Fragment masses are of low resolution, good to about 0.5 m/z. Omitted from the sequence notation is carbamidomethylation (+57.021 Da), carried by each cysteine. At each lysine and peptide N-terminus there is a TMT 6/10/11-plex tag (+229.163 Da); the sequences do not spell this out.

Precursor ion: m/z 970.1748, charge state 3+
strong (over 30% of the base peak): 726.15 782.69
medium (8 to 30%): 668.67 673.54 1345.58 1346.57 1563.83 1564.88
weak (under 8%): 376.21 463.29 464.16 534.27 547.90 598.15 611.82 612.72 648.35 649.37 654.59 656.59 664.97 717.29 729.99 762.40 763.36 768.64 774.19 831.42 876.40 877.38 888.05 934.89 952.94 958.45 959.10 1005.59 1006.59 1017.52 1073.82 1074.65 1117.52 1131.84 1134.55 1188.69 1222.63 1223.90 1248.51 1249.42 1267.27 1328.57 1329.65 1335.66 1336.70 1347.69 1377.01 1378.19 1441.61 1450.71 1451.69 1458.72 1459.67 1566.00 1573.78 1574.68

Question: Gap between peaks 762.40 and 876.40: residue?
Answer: For a gap of 114.00, the match is asparagine (N), with residue mass 114.04.

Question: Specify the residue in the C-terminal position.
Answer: Residue: lysine (K).

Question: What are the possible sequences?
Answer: EKFACQIDIPNEENNNASK, probability 98%

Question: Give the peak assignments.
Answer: 376.21 = y_1, 463.29 = y_2, 464.16 = y_2 isotope, 534.27 = y_3, 611.82 = b_6^2+, 648.35 = y_4, 649.37 = y_4 isotope, 668.67 = b_7^2+, 673.54 = y_10^2+, 726.15 = b_8^2+, 729.99 = y_11^2+, 762.40 = y_5, 763.36 = y_5 isotope, 782.69 = b_9^2+, 876.40 = y_6, 877.38 = y_6 isotope, 952.94 = b_12^2+, 1005.59 = y_7, 1006.59 = y_7 isotope, 1017.52 = b_13^2+, 1222.63 = b_6, 1248.51 = y_9, 1249.42 = y_9 isotope, 1328.57 = y_10-17, 1329.65 = y_10-17 isotope, 1335.66 = b_7, 1336.70 = b_7 isotope, 1345.58 = y_10, 1346.57 = y_10 isotope, 1450.71 = b_8, 1451.69 = b_8 isotope, 1458.72 = y_11, 1459.67 = y_11 isotope, 1563.83 = b_9, 1564.88 = b_9 isotope

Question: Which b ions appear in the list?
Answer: b6, b7, b8, b9, b12 and b13.

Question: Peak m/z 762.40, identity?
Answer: You are looking at y_5 at m/z 762.40, which corresponds to the last 5 residues (NNASK), charge 1+.

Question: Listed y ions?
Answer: y1, y2, y3, y4, y5, y6, y7, y9, y10 and y11.

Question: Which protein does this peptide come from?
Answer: Protein SCP160 (SCP160, P06105), residues 662 to 680.